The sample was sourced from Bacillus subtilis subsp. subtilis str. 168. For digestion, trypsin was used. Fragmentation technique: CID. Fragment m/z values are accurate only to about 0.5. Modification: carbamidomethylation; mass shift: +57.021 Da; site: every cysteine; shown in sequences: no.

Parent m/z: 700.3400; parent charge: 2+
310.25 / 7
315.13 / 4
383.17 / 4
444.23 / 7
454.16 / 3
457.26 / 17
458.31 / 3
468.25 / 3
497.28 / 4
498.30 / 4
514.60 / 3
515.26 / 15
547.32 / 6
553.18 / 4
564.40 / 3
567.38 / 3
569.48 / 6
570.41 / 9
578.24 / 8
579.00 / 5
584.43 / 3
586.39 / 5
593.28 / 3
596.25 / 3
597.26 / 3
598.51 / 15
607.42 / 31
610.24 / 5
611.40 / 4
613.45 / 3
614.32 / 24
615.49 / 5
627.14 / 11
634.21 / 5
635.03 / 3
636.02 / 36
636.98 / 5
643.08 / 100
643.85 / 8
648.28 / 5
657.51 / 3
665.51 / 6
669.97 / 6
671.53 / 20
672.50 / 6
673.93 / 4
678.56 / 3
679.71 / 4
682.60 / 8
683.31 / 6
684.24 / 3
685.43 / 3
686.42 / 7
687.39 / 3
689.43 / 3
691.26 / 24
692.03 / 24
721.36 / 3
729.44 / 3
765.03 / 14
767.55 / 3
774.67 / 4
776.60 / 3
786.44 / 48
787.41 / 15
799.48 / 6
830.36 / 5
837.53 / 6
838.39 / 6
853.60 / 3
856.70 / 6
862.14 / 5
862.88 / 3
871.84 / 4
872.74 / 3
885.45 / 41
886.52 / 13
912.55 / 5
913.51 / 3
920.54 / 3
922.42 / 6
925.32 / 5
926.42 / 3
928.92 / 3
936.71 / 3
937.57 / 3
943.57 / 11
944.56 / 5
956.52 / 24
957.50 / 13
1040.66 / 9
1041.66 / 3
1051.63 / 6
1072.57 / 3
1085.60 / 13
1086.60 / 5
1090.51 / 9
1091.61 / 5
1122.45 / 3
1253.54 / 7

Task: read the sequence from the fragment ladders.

Converting the precursor at m/z 700.3400 (2+) to neutral mass gives 1398.665 Da.

y series, read from the C-terminus, beginning at water plus a proton (19.018):
y2 310.25: +291.23 = a gap (could be C(+57.02) + M, or K/Q + Y, in either order)
y3 457.26: +147.01 = F
y4 570.41: +113.15 = L/I
y5 671.53: +101.12 = T
y6 786.44: +114.91 = D
y7 885.45: +99.01 = V
y8 956.52: +71.07 = A
y9 1085.60: +129.08 = E
Subtract the last y ion from the whole peptide (MH+): 314.07 = a gap (could be K/Q + W, in either order)

Here is the b series, read from the N-terminus and starting from a proton (1.007):
b 315.13: +314.12 = a gap (could be K/Q + W, in either order)
b 444.23: +129.10 = E
b 515.26: +71.03 = A
b 614.32: +99.06 = V
b 729.44: +115.12 = D
b 830.36: +100.92 = T
b 943.57: +113.21 = L/I
b 1090.51: +146.94 = F
b 1253.54: +163.03 = Y
The whole peptide (MH+ - H2O) lies 128.12 above the last b ion, matching K/Q

From these steps alone: {314.12}EAVDTLFY(K/Q). L = Leu or Ile.

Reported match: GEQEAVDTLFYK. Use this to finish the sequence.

314.12 Da is GEQ, whose residues add up to 314.123.
Its calculated mass is 1398.667 Da, and the precursor gives 1398.665.

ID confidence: 0.99
Assigned peaks: 786.44 y6 | 885.45 y7 | 607.42 y10^2+ | 956.52 y8 | 691.26 precursor-H2O^2+ | 614.32 b6 | 671.53 y5 | 457.26 y3 | 787.41 y6 isotope | 515.26 b5 | 598.51 y10-H2O^2+ | 957.50 y8 isotope | 886.52 y7 isotope | 1085.60 y9 | 943.57 b9 | 570.41 y4 | 1090.51 b10 | 1253.54 b11 | 444.23 b4 | 310.25 y2 | 672.50 y5 isotope | 944.56 b9 isotope | 830.36 b8 | 1086.60 y9 isotope | 615.49 b6 isotope | 1091.61 b10 isotope | 498.30 b5-NH3 | 497.28 b5-H2O | 315.13 b3 | 729.44 b7 | 596.25 b6-H2O | 458.31 y3 isotope | 1072.57 b10-H2O